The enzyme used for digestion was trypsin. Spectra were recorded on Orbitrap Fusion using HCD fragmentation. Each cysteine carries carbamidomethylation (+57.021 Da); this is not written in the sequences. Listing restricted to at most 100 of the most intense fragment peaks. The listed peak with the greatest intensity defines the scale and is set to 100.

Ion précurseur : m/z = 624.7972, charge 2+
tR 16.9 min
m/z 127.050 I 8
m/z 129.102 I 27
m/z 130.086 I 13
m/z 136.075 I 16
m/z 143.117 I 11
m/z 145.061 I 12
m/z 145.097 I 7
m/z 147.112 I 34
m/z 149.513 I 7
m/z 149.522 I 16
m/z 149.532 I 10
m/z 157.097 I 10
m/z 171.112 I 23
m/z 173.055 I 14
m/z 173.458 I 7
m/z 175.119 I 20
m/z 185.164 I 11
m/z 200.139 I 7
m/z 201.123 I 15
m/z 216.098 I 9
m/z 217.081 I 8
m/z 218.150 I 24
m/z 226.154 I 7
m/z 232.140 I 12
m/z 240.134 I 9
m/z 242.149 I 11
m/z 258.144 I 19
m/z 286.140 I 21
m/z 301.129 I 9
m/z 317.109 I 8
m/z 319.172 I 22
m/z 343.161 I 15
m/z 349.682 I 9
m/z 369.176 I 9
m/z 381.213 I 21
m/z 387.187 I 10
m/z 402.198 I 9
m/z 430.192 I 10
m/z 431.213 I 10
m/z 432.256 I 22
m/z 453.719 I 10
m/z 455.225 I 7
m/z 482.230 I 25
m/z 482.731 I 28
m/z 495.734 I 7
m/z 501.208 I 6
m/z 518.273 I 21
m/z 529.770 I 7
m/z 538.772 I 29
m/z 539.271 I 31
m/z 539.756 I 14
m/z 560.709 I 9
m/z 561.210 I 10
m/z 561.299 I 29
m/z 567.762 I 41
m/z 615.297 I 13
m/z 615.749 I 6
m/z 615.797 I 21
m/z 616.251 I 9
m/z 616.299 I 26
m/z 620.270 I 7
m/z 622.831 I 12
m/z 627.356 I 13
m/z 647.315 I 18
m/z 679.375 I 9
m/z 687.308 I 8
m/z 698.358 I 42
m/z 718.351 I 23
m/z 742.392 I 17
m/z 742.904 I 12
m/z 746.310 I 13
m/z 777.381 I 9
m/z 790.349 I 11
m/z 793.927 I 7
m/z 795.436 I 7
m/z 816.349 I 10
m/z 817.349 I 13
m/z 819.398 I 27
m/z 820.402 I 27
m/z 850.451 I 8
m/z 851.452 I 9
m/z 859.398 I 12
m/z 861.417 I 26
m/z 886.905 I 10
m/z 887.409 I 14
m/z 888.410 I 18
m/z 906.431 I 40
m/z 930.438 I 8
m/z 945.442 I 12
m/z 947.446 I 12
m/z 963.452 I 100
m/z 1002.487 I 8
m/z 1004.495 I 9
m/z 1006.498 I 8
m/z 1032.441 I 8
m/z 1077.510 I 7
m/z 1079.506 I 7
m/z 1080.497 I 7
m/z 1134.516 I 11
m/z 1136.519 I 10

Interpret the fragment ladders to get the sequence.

The precursor ion at m/z 624.7972 carries charge 2+, so its neutral mass is 1247.580 Da.

Take water plus a proton (19.018) as the start and read the y series from the C-terminus:
y1 147.112: +128.094 = K
y2 218.150: +71.038 = A
y3 381.213: +163.063 = Y
y4 518.273: +137.060 = H
y5 647.315: +129.042 = E
y6 718.351: +71.036 = A
y7 819.398: +101.047 = T
y8 906.431: +87.033 = S
y9 963.452: +57.021 = G
Taking the last y ion from MH+ leaves 285.14 = a mass that would fit E + R, or V + W

Here is the b series, read from the N-terminus and starting from a proton (1.007):
b2 173.055: +172.048 = a mass that would fit D + G
b3 286.140: +113.085 = L/I
b4 343.161: +57.021 = G
b5 430.192: +87.031 = S

These singly charged ions give only part of the sequence: [gap 172.048]LGSTAEHYAK. L = Leu or Ile.

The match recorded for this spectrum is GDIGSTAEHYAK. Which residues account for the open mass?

- GD: calculated 172.048, observed 172.048
Peptide mass: 1247.578 Da (calculated).

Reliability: 0.99
Peak labels: y1-H2O 129.10, y1-NH3 130.09, imm. Y 136.08, a2 145.06, y1 147.11, b2 173.06, y2-H2O 200.14, y2-NH3 201.12, y2 218.15, a3 258.14, b3 286.14, b4 343.16, y3 381.21, a5 402.20, b5 430.19, y8 2+ 453.72, y9 2+ 482.23, y9 2+ 13C 482.73, int. AEHY 501.21, y4 518.27, y10-H2O 2+ 529.77, y10 2+ 538.77, y10 2+ 13C 539.27, precursor-H2O 2+ 615.80, precursor-H2O 2+ 13C 616.30, y5 647.32, y6 718.35, y7 819.40, y7 13C 820.40, y8 906.43, y9-H2O 945.44, y9 963.45
Probable co-eluting peptide: IGSEYHELSGR, 2+, precursor 624.30. Ions: b2 171.11, y1 175.12, y2 232.14, y3 319.17, b4 387.19, y4 432.26, y5 561.30, b6 687.31, y6 698.36, b7 816.35, y7 861.42, y10 1134.52